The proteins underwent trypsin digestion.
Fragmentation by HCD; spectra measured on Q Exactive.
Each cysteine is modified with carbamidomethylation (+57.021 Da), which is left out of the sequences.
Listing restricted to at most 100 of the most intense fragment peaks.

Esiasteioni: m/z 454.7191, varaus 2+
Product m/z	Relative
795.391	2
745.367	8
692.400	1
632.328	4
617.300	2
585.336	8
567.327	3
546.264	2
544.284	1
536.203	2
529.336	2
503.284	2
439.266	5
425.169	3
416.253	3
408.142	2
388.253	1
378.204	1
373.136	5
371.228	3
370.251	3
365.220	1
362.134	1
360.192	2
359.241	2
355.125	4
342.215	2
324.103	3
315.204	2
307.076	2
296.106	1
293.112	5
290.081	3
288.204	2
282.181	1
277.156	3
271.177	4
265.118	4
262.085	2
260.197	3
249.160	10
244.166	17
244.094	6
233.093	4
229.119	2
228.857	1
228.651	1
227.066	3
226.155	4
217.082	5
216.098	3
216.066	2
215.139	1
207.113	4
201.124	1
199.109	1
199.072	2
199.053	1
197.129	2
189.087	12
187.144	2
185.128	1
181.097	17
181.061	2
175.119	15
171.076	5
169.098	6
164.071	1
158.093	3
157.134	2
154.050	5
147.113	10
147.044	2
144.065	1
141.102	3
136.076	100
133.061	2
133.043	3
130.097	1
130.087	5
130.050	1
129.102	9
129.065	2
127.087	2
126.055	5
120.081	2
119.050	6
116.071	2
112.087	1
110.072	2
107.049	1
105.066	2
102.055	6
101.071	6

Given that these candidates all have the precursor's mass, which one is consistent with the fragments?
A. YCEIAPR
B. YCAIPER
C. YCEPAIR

Answer: C
Match counts for b and y ions: 5 for A, 4 for B and 7 for C.

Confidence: 99%
Peak labels: Imm-E 102.055; Imm-R-NH3 112.087; Imm-C(cam) 133.043; Imm-Y 136.076; y1-NH3 158.093; y1 175.119; y4²⁺ 228.651; y2-NH3 271.177; internal PAI 282.181; y2 288.204; a2 296.106; b2 324.103; y3-NH3 342.215; y3 359.241; y4-NH3 439.266; y5-H2O 567.327; y5 585.336; y6 745.367